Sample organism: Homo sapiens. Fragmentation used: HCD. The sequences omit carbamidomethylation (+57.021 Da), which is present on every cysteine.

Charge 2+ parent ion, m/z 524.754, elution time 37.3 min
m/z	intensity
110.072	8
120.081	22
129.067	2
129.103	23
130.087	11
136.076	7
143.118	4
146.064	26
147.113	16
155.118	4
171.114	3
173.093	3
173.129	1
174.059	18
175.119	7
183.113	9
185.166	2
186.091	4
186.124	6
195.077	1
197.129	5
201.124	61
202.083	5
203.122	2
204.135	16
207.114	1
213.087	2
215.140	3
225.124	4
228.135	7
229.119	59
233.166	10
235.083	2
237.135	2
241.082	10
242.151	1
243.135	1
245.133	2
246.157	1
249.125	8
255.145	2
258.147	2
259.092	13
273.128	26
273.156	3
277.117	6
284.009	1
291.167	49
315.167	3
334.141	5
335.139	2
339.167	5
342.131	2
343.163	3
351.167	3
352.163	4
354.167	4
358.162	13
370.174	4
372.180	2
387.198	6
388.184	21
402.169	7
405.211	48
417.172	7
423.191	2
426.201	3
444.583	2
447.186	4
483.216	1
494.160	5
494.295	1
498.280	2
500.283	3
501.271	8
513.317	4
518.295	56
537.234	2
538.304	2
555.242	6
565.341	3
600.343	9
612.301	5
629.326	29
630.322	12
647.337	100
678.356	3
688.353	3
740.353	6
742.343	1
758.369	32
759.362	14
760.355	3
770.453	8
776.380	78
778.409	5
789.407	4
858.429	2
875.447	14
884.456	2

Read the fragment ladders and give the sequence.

The precursor sits at m/z 524.754 with charge 2+, so the neutral mass is 1047.493 Da.

Reading the y ions from the C-terminus, with water plus a proton (19.018) as the start:
y1 147.113: +128.095 = K
y2 204.135: +57.022 = G
y3 291.167: +87.032 = S
y4 405.211: +114.044 = N
y5 518.295: +113.084 = L/I
y6 647.337: +129.042 = E
y7 776.380: +129.043 = E
y8 875.447: +99.067 = V
MH+ - last y ion: 173.05 = M with the terminal +42.01

b ladder, read from the N-terminal end, beginning with a proton (1.007):
b1 174.059: +173.052 = M with the terminal +42.01
b2 273.128: +99.069 = V
b3 402.169: +129.041 = E

Peptide matched to the spectrum: [+42.0106]-MVEELNSGK, computed mass 1047.491 Da. The steps do not tell L from I, so the letters chosen there are not shown by the ladders.

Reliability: very high, 99%
Ions assigned: 147.113 is y1 | 204.135 is y2 | 291.167 is y3 | 405.211 is y4 | 518.295 is y5 | 647.337 is y6 | 776.380 is y7 | 875.447 is y8 | 174.059 is b1 | 273.128 is b2 | 402.169 is b3 | 129.103 is y1-H2O | 130.087 is y1-NH3 | 186.124 is y2-H2O | 273.156 is y3-H2O | 387.198 is y4-H2O | 388.184 is y4-NH3 | 500.283 is y5-H2O | 501.271 is y5-NH3 | 629.326 is y6-H2O | 315.167 is y6-H2O(2+) | 758.369 is y7-H2O | 858.429 is y8-NH3 | 146.064 is a1 | 245.133 is a2 | 201.124 is int(VE-CO) | 202.083 is int(NS) | 215.140 is int(EL-CO) | 225.124 is int(EL-H2O) | 228.135 is int(LN) | 229.119 is int(VE) | 241.082 is int(EE-H2O) | 243.135 is int(EL) | 259.092 is int(EE) | 354.167 is int(EEL-H2O) | 358.162 is int(VEE) | 372.180 is int(EEL)